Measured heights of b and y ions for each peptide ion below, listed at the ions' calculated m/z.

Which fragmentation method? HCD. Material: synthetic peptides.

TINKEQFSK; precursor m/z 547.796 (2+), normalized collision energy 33
147.113 , 0.32 y1
215.139 , 0.26 b2
234.145 , 0.29 y2
329.182 , 0.04 b3
381.213 , 0.12 y3
383.708 , 0.03 y6++
440.730 , 0.31 y7++
497.272 , 0.09 y8++
509.272 , 0.17 y4
586.320 , 0.06 b5
638.314 , 0.32 y5
714.378 , 0.08 b6
766.409 , 0.26 y6
861.446 , 0.03 b7
880.452 , 1.00 y7

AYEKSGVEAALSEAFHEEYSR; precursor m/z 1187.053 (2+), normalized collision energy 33
175.119 , 0.24 y1
235.108 , 0.90 b2
364.150 , 0.25 b3
425.214 , 0.22 y3
554.257 , 0.29 y4
579.277 , 0.52 b5
636.299 , 0.23 b6
683.299 , 0.58 y5
735.367 , 0.55 b7
820.358 , 0.76 y6
935.447 , 0.23 b9
967.427 , 0.61 y7
1005.482 , 0.50 y18++
1006.484 , 0.44 b10
1038.464 , 0.55 y8
1070.003 , 0.14 y19++
1167.506 , 0.16 y9
1254.539 , 1.00 y10
1367.623 , 0.79 y11
1438.660 , 0.58 y12
1509.697 , 0.49 y13
1638.740 , 0.55 y14

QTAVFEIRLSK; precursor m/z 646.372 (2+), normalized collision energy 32
147.113 , 0.26 y1
230.114 , 0.42 b2
234.145 , 0.10 y2
301.151 , 0.12 b3
400.219 , 0.06 b4
446.766 , 0.13 y7++
496.300 , 0.04 y8++
503.330 , 0.13 y4
531.819 , 0.05 y9++
547.287 , 0.04 b5
573.319 , 0.20 b10++
582.343 , 0.07 y10++
616.414 , 0.27 y5
745.457 , 0.33 y6
892.525 , 1.00 y7
991.594 , 0.33 y8
1062.631 , 0.53 y9
1145.631 , 0.07 b10
1163.678 , 0.10 y10

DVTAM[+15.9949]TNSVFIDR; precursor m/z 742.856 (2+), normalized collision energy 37
175.119 , 0.85 y1
215.103 , 0.63 b2
290.146 , 0.34 y2
316.150 , 0.31 b3
387.187 , 0.06 b4
403.230 , 0.23 y3
550.298 , 0.58 y4
649.367 , 0.28 y5
736.399 , 0.39 y6
850.442 , 0.62 y7
951.489 , 1.00 y8
1098.525 , 0.16 y9

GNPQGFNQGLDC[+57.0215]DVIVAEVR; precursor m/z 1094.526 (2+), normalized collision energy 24
172.072 , 0.01 b2
175.119 , 0.05 y1
269.124 , 0.01 b3
274.187 , 0.07 y2
397.183 , 0.03 b4
403.230 , 0.08 y3
454.204 , 0.02 b5
474.267 , 0.21 y4
573.336 , 0.19 y5
601.273 , 0.10 b6
686.420 , 0.11 y6
715.316 , 0.03 b7
785.488 , 0.04 y7
794.393 , 0.01 y14++
843.374 , 0.07 b8
867.928 , 0.01 y15++
896.438 , 0.02 y16++
900.396 , 0.01 b9
900.515 , 0.03 y8
960.468 , 0.01 y17++
1008.994 , 1.00 y18++
1013.480 , 0.03 b10
1060.546 , 0.07 y9
1066.016 , 0.01 y19++
1128.507 , 0.02 b11
1175.573 , 0.13 y10
1288.657 , 0.03 y11
1345.678 , 0.19 y12
1403.564 , 0.01 b13
1473.737 , 0.05 y13
1502.633 , 0.02 b14
1587.780 , 0.11 y14
1615.717 , 0.03 b15
1714.785 , 0.03 b16
1734.848 , 0.02 y15
1785.823 , 0.01 b17
1791.869 , 0.08 y16
1914.865 , 0.01 b18
1919.928 , 0.01 y17

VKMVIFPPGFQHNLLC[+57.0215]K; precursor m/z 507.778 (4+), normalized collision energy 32
147.113 , 0.12 y1
228.171 , 0.04 b2
307.143 , 0.28 y2
359.211 , 0.05 b3
392.710 , 0.02 y6++
405.210 , 0.05 y10+++
420.228 , 0.07 y3
437.561 , 0.34 y11+++
458.280 , 0.07 b4
461.253 , 0.02 b12+++
499.267 , 0.03 b13+++
530.274 , 0.04 y8++
533.312 , 0.04 y4
558.785 , 0.12 y9++
571.364 , 0.18 b5
607.311 , 1.00 y10++
647.354 , 0.19 y5
655.837 , 0.63 y11++
718.432 , 0.21 b6
729.372 , 0.02 y12++
784.413 , 0.09 y6
912.472 , 0.02 y7
1116.562 , 0.02 y9
1213.615 , 0.03 y10

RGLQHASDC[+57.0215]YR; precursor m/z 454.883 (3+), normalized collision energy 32
175.119 , 0.13 y1
296.669 , 0.68 b5++
327.214 , 0.07 b3
332.188 , 0.18 b6++
338.182 , 0.03 y2
375.704 , 0.05 b7++
433.217 , 0.09 b8++
454.688 , 0.15 y7++
455.272 , 1.00 b4
498.213 , 0.22 y3
513.233 , 0.08 b9++
592.331 , 0.14 b5
613.240 , 0.17 y4
700.272 , 0.76 y5
771.309 , 0.59 y6
908.368 , 0.07 y7

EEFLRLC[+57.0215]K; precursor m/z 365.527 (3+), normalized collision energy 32
147.113 , 0.56 y1
288.668 , 0.55 y4++
307.143 , 0.36 y2
345.210 , 1.00 y5++
418.744 , 0.78 y6++
420.228 , 0.17 y3
576.329 , 0.38 y4
689.413 , 0.40 y5
836.481 , 0.03 y6

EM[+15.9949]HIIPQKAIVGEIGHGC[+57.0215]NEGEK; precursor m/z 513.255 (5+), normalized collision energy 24
147.113 , 0.05 y1
320.660 , 0.07 b5++
333.177 , 0.05 y3
367.498 , 0.02 y10+++
414.144 , 0.07 b3
429.519 , 0.03 y12+++
462.219 , 0.02 y4
462.542 , 0.04 y13+++
465.690 , 0.04 y8++
494.201 , 0.17 y9++
500.237 , 0.04 y14+++
527.228 , 0.22 b4
532.781 , 0.05 b9++
550.743 , 0.24 y10++
589.324 , 0.06 b10++
609.300 , 0.10 y17+++
615.264 , 0.09 y11++
640.312 , 0.10 b5
641.651 , 1.00 y18+++
643.775 , 0.58 y12++
693.309 , 0.08 y13++
749.851 , 0.05 y14++
785.370 , 0.04 y15++
793.315 , 0.07 y7
849.417 , 0.08 y16++

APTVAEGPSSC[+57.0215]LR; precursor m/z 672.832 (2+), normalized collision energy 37
169.097 , 0.25 b2
175.119 , 0.13 y1
270.145 , 0.34 b3
288.203 , 0.03 y2
360.179 , 0.01 y6++
369.213 , 0.16 b4
388.690 , 0.01 y7++
440.250 , 0.03 b5
448.234 , 0.04 y3
535.266 , 0.05 y4
569.293 , 0.01 b6
622.298 , 0.04 y5
637.314 , 0.02 y12++
719.350 , 0.34 y6
776.372 , 0.96 y7
905.415 , 0.57 y8
976.452 , 1.00 y9
1075.520 , 0.34 y10
1176.568 , 0.34 y11
1273.620 , 0.01 y12

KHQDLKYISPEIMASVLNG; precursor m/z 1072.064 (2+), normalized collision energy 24
266.161 , 0.08 b2
509.247 , 0.12 b4
560.304 , 0.11 y6
622.331 , 0.08 b5
750.426 , 0.14 b6
792.416 , 0.10 b13++
827.935 , 0.24 b14++
871.451 , 0.30 b15++
913.489 , 0.12 b7
920.985 , 0.66 b16++
977.527 , 1.00 b17++
1008.017 , 0.22 y18++
1026.573 , 0.43 b8
1030.524 , 0.15 y10
1113.605 , 0.18 b9
1117.556 , 0.11 y11

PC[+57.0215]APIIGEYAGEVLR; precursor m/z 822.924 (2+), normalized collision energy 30
175.119 , 0.14 y1
258.091 , 0.76 b2
329.128 , 1.00 b3
426.181 , 0.09 b4
539.265 , 0.22 b5
573.336 , 0.06 y5
644.373 , 0.08 y6
652.349 , 0.20 b6
658.864 , 0.24 y12++
694.383 , 0.13 y13++
774.398 , 0.05 y14++
807.436 , 0.10 y7
838.413 , 0.05 b8
936.479 , 0.11 y8
993.500 , 0.80 y9
1106.584 , 0.40 y10
1219.668 , 0.10 y11
1316.721 , 0.88 y12
1387.758 , 0.30 y13

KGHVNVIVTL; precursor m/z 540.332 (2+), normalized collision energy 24
132.102 , 0.12 y1
186.124 , 0.01 b2
233.150 , 0.79 y2
318.185 , 0.03 b6++
323.183 , 0.01 b3
332.218 , 0.08 y3
374.727 , 0.19 b7++
422.251 , 0.04 b4
424.261 , 0.43 b8++
445.302 , 0.02 y4
474.785 , 0.55 b9++
536.294 , 0.02 b5
544.370 , 0.01 y5
635.362 , 0.12 b6
748.446 , 0.39 b7
847.515 , 1.00 b8
948.562 , 0.17 b9

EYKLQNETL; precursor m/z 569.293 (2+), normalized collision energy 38
132.102 , 0.83 y1
233.150 , 1.00 y2
293.113 , 0.08 b2
421.208 , 0.06 b3
534.292 , 0.27 b4
604.294 , 0.02 y5
662.351 , 0.14 b5
776.394 , 0.10 b6
845.473 , 0.13 y7
905.436 , 0.07 b7